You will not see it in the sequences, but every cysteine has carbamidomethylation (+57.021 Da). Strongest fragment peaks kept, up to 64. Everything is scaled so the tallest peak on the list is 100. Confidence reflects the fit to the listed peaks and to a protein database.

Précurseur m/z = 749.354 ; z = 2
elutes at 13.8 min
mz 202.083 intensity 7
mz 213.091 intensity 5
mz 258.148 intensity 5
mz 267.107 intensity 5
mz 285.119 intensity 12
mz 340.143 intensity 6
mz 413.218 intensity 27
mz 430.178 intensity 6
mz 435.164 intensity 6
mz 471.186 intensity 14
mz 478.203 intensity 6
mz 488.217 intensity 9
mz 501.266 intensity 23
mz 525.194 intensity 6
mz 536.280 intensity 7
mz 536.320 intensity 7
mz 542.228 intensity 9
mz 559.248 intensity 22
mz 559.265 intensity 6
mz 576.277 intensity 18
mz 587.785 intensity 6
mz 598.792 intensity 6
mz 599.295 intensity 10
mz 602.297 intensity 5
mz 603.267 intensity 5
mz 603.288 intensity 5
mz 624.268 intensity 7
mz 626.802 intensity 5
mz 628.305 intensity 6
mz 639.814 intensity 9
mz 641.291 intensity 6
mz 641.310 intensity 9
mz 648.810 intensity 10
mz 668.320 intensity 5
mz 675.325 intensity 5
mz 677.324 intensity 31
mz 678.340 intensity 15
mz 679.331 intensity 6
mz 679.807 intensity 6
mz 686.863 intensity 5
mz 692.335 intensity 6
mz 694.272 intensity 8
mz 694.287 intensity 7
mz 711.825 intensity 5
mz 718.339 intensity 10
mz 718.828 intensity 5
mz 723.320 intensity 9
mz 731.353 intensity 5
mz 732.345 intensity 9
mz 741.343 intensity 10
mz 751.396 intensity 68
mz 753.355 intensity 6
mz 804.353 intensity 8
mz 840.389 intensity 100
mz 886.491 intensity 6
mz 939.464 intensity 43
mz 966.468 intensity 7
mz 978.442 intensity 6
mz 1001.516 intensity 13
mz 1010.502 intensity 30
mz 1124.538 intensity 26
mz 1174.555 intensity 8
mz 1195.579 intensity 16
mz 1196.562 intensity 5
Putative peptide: NSTANAVYTYHEK (very strong)
PTMs: none
Monoisotopic mass: 1496.6896 Da
Matched intensity: 53%
Bond coverage: 10 of 12
Measured neutral mass: 1496.693 Da
Residues whose order the peaks leave open: H11-K13
Annotated peaks: b2 at 202.083 | y2-H2O at 258.148 | b3-H2O at 285.119 | y3 at 413.218 | b5-NH3 at 471.186 | b5 at 488.217 | b6-NH3 at 542.228 | b6 at 559.248 | y4 at 576.277 | b11-NH3++ at 603.267 | y11-H2O++ at 639.814 | b7-NH3 at 641.291 | y11++ at 648.810 | y5 at 677.324 | y12++ at 692.335 | b8-NH3 at 804.353 | y6 at 840.389 | y7 at 939.464 | y8 at 1010.502 | y9 at 1124.538 | y10 at 1195.579

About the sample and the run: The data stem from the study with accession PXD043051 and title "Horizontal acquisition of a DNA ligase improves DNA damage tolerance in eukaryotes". Organism(s): Adineta vaga. Sample details: material: whole animal soluble protein extract. The proteins underwent trypsin digestion. These spectra were measured on timsTOF Pro.